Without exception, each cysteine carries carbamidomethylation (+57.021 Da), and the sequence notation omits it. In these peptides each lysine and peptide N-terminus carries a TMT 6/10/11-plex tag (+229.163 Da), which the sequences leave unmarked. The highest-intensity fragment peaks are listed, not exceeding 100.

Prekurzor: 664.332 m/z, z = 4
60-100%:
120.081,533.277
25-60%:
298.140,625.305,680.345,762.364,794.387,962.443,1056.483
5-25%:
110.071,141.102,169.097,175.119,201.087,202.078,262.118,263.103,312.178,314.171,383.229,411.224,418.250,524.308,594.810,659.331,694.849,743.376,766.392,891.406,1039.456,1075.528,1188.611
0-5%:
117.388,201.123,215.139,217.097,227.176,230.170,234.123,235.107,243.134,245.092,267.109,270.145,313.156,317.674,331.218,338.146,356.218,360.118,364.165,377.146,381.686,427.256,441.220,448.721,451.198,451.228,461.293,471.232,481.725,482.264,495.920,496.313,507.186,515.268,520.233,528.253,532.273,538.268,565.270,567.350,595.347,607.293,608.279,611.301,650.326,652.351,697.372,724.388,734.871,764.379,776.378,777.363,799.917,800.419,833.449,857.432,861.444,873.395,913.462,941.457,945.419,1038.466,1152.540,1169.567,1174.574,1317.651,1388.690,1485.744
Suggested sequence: TSDFNFDLPAELLAEHPSEHR
Probability correct: 0.99
Alternatives: none in contention
PTMs: only the fixed ones; Molecular formula: C115[13C]4H177N30[15N]O38; Calculated monoisotopic mass: 2653.2975 Da; Backbone bonds with an ion: 20 of 20; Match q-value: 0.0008; Residues the ladder does not order: none
Peak identities: 175.119 (y1) | 312.178 (y2) | 441.220 (y3) | 528.253 (y4) | 625.305 (y5) | 313.156 (y5²⁺) | 762.364 (y6) | 381.686 (y6²⁺) | 891.406 (y7) | 962.443 (y8) | 481.725 (y8²⁺) | 1075.528 (y9) | 538.268 (y9²⁺) | 1188.611 (y10) | 594.810 (y10²⁺) | 1317.651 (y11) | 659.331 (y11²⁺) | 1388.690 (y12) | 694.849 (y12²⁺) | 1485.744 (y13) | 743.376 (y13²⁺) | 495.920 (y13³⁺) | 799.917 (y14²⁺) | 857.432 (y15²⁺) | 331.218 (b1) | 418.250 (b2) | 533.277 (b3) | 680.345 (b4) | 794.387 (b5) | 941.457 (b6) | 1056.483 (b7) | 1169.567 (b8) | 607.293 (y5-H2O) | 608.279 (y5-NH3) | 873.395 (y7-H2O) | 945.419 (y8-NH3) | 650.326 (y11-H2O²⁺) | 515.268 (b3-H2O) | 776.378 (b5-H2O) | 777.363 (b5-NH3) | 1038.466 (b7-H2O) | 1039.456 (b7-NH3) | 1152.540 (b8-NH3) | 652.351 (a4) | 766.392 (a5) | 913.462 (a6) | 141.102 (int. PA-CO) | 169.097 (int. PA) | 201.087 (int. AE) | 215.139 (int. EL-CO) | 227.176 (int. LL) | 234.123 (int. FN-CO) | 235.107 (int. DF-CO) | 243.134 (int. EL) | 262.118 (int. FN) | 263.103 (int. DF) | 267.109 (int. EH) | 298.140 (int. PAE) | 314.171 (int. AEL) | 338.146 (int. AEH) | 356.218 (int. ELL) | 377.146 (int. DFN) | 411.224 (int. LPAE) | 427.256 (int. AELL) | 451.228 (int. LAEH) | 524.308 (int. PAELL) | 595.347 (int. PAELLA) | 110.071 (H immonium) | 120.081 (F immonium) | 230.170 (tag ion) | 800.419 (y14²⁺+i)

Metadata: Sample source (organism): Chryseobacterium sp. P567. Proteins were cut into peptides with trypsin. Instrument: Orbitrap Exploris 480 (fragmentation by HCD).